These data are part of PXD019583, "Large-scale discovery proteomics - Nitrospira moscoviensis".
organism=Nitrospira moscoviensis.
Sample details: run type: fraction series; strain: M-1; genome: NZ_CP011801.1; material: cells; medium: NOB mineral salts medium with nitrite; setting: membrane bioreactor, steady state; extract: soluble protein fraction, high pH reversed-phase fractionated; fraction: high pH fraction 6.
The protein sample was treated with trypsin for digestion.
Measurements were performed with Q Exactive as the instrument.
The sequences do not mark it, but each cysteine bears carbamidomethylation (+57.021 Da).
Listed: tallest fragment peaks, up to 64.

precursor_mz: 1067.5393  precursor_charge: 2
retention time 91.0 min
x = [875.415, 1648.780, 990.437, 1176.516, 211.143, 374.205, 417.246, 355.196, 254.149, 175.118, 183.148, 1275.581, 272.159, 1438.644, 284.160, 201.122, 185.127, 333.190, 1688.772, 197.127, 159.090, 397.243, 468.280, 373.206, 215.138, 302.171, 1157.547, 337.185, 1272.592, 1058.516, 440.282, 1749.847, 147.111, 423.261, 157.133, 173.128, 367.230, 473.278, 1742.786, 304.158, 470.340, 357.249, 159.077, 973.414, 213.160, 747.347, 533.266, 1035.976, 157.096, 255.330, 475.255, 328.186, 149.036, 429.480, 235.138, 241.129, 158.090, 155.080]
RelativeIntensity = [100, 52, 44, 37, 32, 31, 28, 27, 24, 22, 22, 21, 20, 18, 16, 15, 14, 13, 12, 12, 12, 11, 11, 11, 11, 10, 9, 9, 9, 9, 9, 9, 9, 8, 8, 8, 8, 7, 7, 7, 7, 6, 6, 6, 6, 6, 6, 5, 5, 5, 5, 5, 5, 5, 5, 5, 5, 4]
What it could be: {"LASLTPIYVWN[+0.9840]GANTDLER": "confident, 99%"}
Modified residues: deamidation on N11
Calculated monoisotopic mass: 2133.0742 Da
Precursor mass error: -4.8 ppm
Bonds covered: 13 of 18
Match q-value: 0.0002
Source protein: Tll0287-like domain-containing protein (NITMOv2_1038, A0A0K2G9E0)
Protein positions: 108-126
Measured neutral mass: 2133.064 Da
Fragment ions: 875.415 [y8], 1648.780 [y14], 990.437 [y9], 1176.516 [y10], 211.143 [int(PI)], 374.205 [int(PIY)], 417.246 [y3], 254.149 [b3-H2O], 175.118 [y1], 183.148 [int(PI-CO)], 1275.581 [y11], 272.159 [b3], 1438.644 [y12], 284.160 [int(SLT-H2O)], 201.122 [int(SL)], 185.127 [b2], 197.127 [int(LT-H2O)], 159.090 [imm. W], 468.280 [b5-H2O], 373.206 [int(ASLT)], 215.138 [int(LT)], 302.171 [int(SLT)], 1058.516 [precursor-H2O^2+], 1749.847 [y15], 157.133 [a2], 173.128 [int(SL-CO)], 367.230 [b4-H2O], 304.158 [y2], 159.077 [int(AS)], 973.414 [y9-NH3], 747.347 [y6], 475.255 [int(TPIY)], 158.090 [y1-NH3]